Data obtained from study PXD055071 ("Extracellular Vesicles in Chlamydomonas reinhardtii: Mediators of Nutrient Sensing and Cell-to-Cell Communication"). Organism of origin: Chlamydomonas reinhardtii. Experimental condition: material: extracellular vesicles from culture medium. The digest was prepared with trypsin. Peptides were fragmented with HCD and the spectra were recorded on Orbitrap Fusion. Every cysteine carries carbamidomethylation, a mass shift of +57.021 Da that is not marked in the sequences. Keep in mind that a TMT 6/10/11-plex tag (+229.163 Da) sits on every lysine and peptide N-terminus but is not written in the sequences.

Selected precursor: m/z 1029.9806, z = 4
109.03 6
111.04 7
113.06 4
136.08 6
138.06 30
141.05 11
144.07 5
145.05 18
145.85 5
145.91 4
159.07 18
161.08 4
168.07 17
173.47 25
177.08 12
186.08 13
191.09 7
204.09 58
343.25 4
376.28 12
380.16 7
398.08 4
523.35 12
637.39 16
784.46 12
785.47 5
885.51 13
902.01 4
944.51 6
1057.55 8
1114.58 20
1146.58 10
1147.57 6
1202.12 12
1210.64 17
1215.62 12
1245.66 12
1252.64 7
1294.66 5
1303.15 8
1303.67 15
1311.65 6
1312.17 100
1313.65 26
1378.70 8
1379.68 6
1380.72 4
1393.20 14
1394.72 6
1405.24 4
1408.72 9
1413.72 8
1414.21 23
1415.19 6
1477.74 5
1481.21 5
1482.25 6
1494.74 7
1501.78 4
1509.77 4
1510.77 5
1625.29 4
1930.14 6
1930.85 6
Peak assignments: {"y1": 376.28, "y2": 523.35, "y3": 637.39, "y4": 784.46, "y5": 885.51, "y7": 1057.55, "y8": 1114.58, "y9": 1215.62, "y10": 1378.70, "y11": 1477.74, "b1": 343.25, "oxonium HexNAc fragment": 138.06, "oxonium HexNAc fragment": 144.07, "oxonium HexNAc-2H2O": 168.07, "oxonium HexNAc-H2O": 186.08, "oxonium HexNAc": 204.09, "Y0^2+": 1210.64, "Y1^2+": 1312.17, "Y2^2+": 1413.72, "Y3^2+": 1494.74, "imm. Y": 136.08, "Y2^2+ 13C": 1414.21}
Leading candidate: LLGNNSDVYTGGDTFNFK carrying about 1696 Da of N-glycan of unsettled composition, taking the precursor as the M+1 isotope peak
P(correct): 90%
Alternatives: none in contention
Measured neutral mass: 4115.893 Da